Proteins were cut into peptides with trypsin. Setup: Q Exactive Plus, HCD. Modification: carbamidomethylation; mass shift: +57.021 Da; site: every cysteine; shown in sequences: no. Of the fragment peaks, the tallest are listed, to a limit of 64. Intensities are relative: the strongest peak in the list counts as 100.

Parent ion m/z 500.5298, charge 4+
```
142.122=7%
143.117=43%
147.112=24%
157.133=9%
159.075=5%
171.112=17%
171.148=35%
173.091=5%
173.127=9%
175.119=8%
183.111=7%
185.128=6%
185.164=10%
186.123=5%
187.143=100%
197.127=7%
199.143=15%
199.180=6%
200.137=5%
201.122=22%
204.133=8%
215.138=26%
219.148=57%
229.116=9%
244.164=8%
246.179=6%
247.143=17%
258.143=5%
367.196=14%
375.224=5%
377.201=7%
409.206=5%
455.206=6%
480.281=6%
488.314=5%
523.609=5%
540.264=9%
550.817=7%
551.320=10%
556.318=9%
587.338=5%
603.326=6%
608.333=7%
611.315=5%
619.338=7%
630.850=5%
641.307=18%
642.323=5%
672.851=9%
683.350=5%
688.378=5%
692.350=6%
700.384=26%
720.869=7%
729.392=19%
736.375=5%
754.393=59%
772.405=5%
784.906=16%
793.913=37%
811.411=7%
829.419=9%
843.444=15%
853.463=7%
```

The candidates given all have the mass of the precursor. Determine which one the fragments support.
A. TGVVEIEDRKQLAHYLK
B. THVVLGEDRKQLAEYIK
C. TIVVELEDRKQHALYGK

Answer: C
The b and y ion matches total 3 for A, 1 for B and 13 for C.

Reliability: firm, 99%
Peak labels: y1 (147.112), y2-18 (186.123), a2 (187.143), b2-18 (197.127), y2 (204.133), b2 (215.138), y3 (367.196), y4 (480.281), y9(2+) (550.817), y5 (551.320), y10(2+) (608.333), y11(2+) (672.851), y6 (688.378), y12(2+) (729.392), y13-18(2+) (784.906), y13(2+) (793.913), y14(2+) (843.444)